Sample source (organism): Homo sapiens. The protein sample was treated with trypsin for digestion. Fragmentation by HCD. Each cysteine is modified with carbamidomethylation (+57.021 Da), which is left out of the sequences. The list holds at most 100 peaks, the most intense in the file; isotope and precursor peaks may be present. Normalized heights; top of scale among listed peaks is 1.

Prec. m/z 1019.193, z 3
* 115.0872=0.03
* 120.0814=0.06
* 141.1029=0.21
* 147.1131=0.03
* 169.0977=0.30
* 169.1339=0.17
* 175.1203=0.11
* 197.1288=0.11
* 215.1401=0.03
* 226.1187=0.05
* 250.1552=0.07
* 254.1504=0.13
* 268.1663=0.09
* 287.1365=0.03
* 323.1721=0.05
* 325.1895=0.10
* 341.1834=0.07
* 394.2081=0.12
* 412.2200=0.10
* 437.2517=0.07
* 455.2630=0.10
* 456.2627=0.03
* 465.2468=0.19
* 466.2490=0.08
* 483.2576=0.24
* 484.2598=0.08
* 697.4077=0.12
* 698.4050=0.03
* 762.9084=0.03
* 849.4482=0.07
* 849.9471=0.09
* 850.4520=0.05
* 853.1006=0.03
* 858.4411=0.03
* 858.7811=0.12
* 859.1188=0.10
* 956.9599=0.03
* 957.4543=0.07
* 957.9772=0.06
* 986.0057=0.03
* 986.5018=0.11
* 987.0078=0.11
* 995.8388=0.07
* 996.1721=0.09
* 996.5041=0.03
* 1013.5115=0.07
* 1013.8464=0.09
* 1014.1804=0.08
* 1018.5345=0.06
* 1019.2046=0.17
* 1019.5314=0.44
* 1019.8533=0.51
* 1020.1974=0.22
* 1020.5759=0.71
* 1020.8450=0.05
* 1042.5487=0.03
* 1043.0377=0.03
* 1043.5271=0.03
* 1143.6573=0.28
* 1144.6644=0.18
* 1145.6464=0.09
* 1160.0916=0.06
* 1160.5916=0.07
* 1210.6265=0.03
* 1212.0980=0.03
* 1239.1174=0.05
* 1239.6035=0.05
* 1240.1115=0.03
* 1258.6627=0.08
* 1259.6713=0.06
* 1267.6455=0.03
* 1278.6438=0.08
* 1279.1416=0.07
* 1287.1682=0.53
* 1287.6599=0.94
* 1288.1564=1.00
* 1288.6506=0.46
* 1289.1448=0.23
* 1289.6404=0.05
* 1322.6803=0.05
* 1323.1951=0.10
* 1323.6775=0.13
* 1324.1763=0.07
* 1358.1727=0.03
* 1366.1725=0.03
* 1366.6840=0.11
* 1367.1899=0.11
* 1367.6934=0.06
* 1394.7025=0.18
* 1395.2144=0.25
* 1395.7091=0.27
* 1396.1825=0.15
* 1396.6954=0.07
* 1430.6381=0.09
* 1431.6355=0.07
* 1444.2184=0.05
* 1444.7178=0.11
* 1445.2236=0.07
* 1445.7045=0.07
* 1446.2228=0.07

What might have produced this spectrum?
APVGSAPGTSFLGSEPARDN(deam)SLFVPTPVQR - 0.99

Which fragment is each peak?
imm F (120.0814) | a2 (141.1029) | b2 (169.0977) | int(PV-CO) (169.1339) | y1 (175.1203) | int(PV) (197.1288) | int(APG) (226.1187) | y4 2+ (250.1552) | int(PVG) (254.1504) | b3 (268.1663) | b4 (325.1895) | int(PVGS) (341.1834) | b5-H2O (394.2081) | b5 (412.2200) | a6 (455.2630) | a6 iso1 (456.2627) | b6-H2O (465.2468) | b6-H2O iso1 (466.2490) | b6 (483.2576) | b6 iso1 (484.2598) | y6 (697.4077) | y6 iso1 (698.4050) | y15 2+ (849.4482) | y15 2+ iso1 (849.9471) | y15 2+ iso2 (850.4520) | b20 2+ (956.9599) | y18 2+ (986.0057) | precursor-NH3 3+ (1013.5115) | precursor-NH3 3+ iso1 (1013.8464) | precursor-NH3 3+ iso2 (1014.1804) | y19 2+ (1042.5487) | y10 (1143.6573) | y10 iso1 (1144.6644) | y24-NH3 2+ (1278.6438) | y24-NH3 2+ iso1 (1279.1416) | y24 2+ (1287.1682) | y24 2+ iso1 (1287.6599) | y24 2+ iso2 (1288.1564) | y24 2+ iso3 (1288.6506) | y25 2+ (1322.6803) | y26 2+ (1366.1725) | y27 2+ (1394.7025) | y27 2+ iso1 (1395.2144) | y27 2+ iso2 (1395.7091) | y28 2+ (1444.2184) | y28 2+ iso1 (1444.7178) | y28 2+ iso2 (1445.2236)

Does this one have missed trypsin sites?
1, after R18.

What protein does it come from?
Phytanoyl-CoA dioxygenase domain-containing protein 1 (PHYHD1, Q5SRE7), residues 205 to 234.